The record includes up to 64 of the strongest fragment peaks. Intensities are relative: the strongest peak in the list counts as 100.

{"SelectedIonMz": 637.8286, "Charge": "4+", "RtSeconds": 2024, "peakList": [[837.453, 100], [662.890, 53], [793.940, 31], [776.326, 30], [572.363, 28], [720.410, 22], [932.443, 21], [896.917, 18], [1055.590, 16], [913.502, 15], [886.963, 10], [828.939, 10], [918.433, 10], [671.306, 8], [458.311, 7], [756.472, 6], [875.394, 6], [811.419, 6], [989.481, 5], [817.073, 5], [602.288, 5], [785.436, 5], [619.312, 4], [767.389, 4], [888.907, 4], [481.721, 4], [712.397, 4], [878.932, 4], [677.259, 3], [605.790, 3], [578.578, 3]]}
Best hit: VGDKSDC[+71.0371]VSFDLRPSDAINIAVR 0.85
PTMs: propionamide on C7
Chemical formula: C108H178N32O37S
Precursor mass error: +4.0 ppm
Bonds covered: 12 of 22
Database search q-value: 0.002
Observed mass: 2547.285 Da
Order not fixed by the main ion series: G2-D6, L12-R13, P14-D16, I20-R23
Fragment ions: 458.31 (y4); 481.72 (b9^2+); 572.36 (y5); 602.29 (b6); 662.89 (y12^2+); 720.41 (y13^2+); 756.47 (y7); 776.33 (b7); 785.44 (y14-NH3^2+); 793.94 (y14^2+); 817.07 (y22^3+); 828.94 (y15-NH3^2+); 837.45 (y15^2+); 875.39 (b8); 896.92 (b16^2+); 932.44 (b17^2+); 1055.59 (y10)

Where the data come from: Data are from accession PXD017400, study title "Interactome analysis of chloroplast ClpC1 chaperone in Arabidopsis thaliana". Sample species: Arabidopsis thaliana. Experimental condition: material: rosette leaf, StrepTactin affinity eluate. Digestion of the proteins employed trypsin. Spectra from Q Exactive.